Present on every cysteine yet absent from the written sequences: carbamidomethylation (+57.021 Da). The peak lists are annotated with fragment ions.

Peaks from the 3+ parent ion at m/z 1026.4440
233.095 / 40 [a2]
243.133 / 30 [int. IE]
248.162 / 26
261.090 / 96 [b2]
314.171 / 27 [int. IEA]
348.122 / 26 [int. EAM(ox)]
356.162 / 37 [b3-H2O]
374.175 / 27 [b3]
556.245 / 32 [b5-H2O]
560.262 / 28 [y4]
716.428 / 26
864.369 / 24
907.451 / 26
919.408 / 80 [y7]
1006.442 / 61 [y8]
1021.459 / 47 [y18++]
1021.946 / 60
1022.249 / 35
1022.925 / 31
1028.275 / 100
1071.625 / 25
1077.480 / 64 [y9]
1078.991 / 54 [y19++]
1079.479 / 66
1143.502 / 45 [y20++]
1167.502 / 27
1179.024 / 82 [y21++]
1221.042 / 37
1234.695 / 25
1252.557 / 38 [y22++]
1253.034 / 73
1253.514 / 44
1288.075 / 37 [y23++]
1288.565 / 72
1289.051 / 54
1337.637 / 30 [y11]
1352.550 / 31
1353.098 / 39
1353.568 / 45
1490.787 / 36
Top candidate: EMIEAM(ox)AEDSSLNSTDFIASPFDHM(ox)TR
Confidence: confident
Molecular formula: C128H197N33O49S3
Precursor mass error: +0.1 ppm
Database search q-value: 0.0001
Source protein: Allophycocyanin subunit beta-18 (apcF, P74551)
Residues: 136-162

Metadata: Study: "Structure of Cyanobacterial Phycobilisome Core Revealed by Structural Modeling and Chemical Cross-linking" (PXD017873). Biological source: Synechocystis sp. PCC 6803 substr. GT-S. Sample details: treatment: BS3 chemical cross-linking. enzyme=trypsin. Data acquired on Q Exactive HF.